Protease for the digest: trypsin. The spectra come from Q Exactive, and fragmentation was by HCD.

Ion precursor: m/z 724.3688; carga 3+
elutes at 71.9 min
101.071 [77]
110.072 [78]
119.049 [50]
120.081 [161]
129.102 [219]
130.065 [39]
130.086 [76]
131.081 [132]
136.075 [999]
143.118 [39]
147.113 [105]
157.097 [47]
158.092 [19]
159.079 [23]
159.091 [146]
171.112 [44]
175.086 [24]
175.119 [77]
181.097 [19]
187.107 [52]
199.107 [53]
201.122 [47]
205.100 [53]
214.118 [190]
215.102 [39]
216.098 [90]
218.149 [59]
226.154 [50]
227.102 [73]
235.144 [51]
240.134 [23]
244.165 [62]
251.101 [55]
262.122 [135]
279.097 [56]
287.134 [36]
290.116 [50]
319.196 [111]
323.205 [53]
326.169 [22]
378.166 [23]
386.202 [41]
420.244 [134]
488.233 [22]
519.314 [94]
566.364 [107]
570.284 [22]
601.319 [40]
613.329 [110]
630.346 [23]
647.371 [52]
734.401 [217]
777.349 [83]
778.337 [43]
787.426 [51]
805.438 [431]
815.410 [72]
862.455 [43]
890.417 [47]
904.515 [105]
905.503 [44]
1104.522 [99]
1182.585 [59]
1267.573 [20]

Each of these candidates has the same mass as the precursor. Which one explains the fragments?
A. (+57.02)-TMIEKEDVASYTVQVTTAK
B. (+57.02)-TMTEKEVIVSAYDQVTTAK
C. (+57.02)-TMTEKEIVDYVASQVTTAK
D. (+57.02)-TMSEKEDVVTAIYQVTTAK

C, sequence (+57.02)-TMTEKEIVDYVASQVTTAK.

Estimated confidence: fairly confident, 85%
Matched peaks:
* 101.071 = immonium Q
* 129.102 = y1-18
* 130.086 = y1-17
* 131.081 = a1
* 136.075 = immonium Y
* 143.118 = VA-28 internal
* 147.113 = y1
* 159.079 = b1
* 171.112 = VA internal
* 187.107 = VD-28 internal
* 201.122 = y2-17
* 215.102 = VD internal
* 216.098 = SQ internal
* 218.149 = y2
* 251.101 = DY-28 internal
* 262.122 = a2
* 279.097 = DY internal
* 287.134 = ASQ internal
* 290.116 = b2
* 319.196 = y3
* 378.166 = VDY internal
* 386.202 = VASQ internal
* 420.244 = y4
* 488.233 = TEKE internal
* 519.314 = y5
* 630.346 = y6-17
* 647.371 = y6
* 734.401 = y7
* 777.349 = b6
* 787.426 = y8-18
* 805.438 = y8
* 890.417 = b7
* 904.515 = y9
* 1104.522 = b9
* 1182.585 = y11
* 1267.573 = b10